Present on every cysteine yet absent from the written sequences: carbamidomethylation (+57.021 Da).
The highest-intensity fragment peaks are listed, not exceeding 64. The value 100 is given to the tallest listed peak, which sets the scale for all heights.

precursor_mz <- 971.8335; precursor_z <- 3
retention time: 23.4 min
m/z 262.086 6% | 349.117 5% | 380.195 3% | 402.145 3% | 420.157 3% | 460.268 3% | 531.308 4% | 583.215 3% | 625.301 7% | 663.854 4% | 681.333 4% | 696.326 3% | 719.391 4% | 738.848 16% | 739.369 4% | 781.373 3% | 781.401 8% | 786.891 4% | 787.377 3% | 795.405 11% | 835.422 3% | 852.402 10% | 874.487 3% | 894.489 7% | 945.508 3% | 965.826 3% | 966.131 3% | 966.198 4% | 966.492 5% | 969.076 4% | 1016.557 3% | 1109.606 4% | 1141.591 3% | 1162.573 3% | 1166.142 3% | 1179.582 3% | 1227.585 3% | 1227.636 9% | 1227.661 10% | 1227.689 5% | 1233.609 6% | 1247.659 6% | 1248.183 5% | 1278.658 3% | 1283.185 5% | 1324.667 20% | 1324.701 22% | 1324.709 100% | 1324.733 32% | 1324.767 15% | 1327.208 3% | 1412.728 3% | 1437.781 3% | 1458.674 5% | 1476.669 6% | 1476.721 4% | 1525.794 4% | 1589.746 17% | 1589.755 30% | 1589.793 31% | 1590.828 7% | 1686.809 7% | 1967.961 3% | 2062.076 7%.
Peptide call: M[Oxidation]NSAYIRPGGVAQDLPPNAATEIAEALK
Match confidence: 99%
PTMs: oxidation on M1
Elemental formula: C126H205N35O42S
Theoretical neutral mass: 2912.4702 Da
Precursor error: +2.9 ppm
Share of listed intensity explained: 54%
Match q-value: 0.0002
Order not fixed by the main ion series: M1-N2, P8-V11, P17-N18, T21-I23, E25-K28
Peak assignments: 460.27 y4, 531.31 y5 +A, 874.49 y8 +TEI, 945.51 y9 +A, 1016.56 y10 +A, 1227.66 y12 +PN, 1324.71 y13 +P, 1437.78 y14 +L, 719.39 y14++, 2062.08 y21, 1109.61 y22++ +R, 1166.14 y23++ +I, 1247.66 y24++ +Y, 1283.19 y25++ +A, 262.09 b2 +M[Oxidation]N, 349.12 b3 +S, 420.16 b4 +A, 583.22 b5 +Y, 852.40 b7 +IR, 1162.57 b11, 1233.61 b12 +A, 681.33 b13++ +Q, 1476.67 b14 +D, 738.85 b14++, 1589.76 b15 +L, 795.41 b15++, 1686.81 b16 +P, 1227.59 b24++, 402.15 b4-H2O, 1458.67 b14-H2O, 786.89 b15-NH3++, 965.83 prec-H2O+++, 380.20 internal-PPNA

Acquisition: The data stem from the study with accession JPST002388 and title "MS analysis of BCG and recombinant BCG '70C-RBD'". Conditions of this sample: organism: Mycobacterium bovis BCG; medium: Sauton medium; extract: SDS-PAGE gel band, in-gel trypsin digest. The peptides come from proteins digested with trypsin. Instrument: TripleTOF 5600.